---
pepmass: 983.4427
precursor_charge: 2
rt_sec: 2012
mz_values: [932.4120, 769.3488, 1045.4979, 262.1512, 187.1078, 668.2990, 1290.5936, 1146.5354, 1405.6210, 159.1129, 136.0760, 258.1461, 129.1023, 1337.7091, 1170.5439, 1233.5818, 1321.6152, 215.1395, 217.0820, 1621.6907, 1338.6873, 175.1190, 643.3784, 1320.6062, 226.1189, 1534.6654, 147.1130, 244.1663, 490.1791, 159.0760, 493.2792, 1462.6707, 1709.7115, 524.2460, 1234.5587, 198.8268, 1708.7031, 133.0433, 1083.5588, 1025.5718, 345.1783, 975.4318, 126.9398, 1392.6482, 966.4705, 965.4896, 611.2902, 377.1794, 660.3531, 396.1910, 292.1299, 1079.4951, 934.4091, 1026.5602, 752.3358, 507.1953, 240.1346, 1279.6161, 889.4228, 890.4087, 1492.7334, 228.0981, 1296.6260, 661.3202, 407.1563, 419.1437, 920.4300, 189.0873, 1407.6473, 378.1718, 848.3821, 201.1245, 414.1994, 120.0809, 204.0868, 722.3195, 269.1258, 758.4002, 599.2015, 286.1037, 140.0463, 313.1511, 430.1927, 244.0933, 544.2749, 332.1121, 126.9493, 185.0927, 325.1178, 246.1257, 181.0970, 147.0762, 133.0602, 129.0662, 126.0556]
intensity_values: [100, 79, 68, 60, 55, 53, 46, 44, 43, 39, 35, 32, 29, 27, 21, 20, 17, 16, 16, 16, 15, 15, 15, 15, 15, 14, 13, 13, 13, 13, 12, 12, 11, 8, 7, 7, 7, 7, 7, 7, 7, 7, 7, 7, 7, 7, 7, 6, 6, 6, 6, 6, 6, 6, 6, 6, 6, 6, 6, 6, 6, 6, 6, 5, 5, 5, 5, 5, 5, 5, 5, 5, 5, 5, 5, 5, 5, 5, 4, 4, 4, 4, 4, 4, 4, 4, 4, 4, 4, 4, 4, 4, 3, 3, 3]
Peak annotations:
m/z 120.0809: immonium F
m/z 136.0760: immonium Y
m/z 159.0760: AS internal
m/z 159.1129: a(2)
m/z 175.1190: y(1)
m/z 187.1078: b(2)
m/z 189.0873: ST internal
m/z 215.1395: TL internal
m/z 217.0820: SE internal
m/z 240.1346: b(3)-H2O
m/z 258.1461: b(3)
m/z 262.1512: y(2)
m/z 292.1299: GSF internal
m/z 345.1783: b(4)
m/z 377.1794: y(3)
m/z 407.1563: GSFD internal
m/z 414.1994: b(5)-H2O
m/z 419.1437: SSED internal
m/z 524.2460: y(4)
m/z 668.2990: y(6)
m/z 769.3488: y(7)
m/z 932.4120: y(8)
m/z 1045.4979: y(9)
m/z 1146.5354: y(10)
m/z 1233.5818: y(11)
m/z 1290.5936: y(12)
m/z 1405.6210: y(13)
m/z 1534.6654: y(14)
m/z 1621.6907: y(15)
Plausible peptides:
1) SVASSEDGSTLYTGSFDSR | 99%
Molecular formula: C81H124N22O35
Monoisotopic mass: 1964.8599 Da
Share of listed intensity explained: 62%
Bonds covered: 16 of 18
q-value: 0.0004
Precursor neutral mass: 1964.871 Da
Cleavage: one end was not made by the enzyme
Order not fixed by the main ion series: S1-V2, G14-S15

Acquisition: The protease used was trypsin. MS/MS fragmentation: HCD.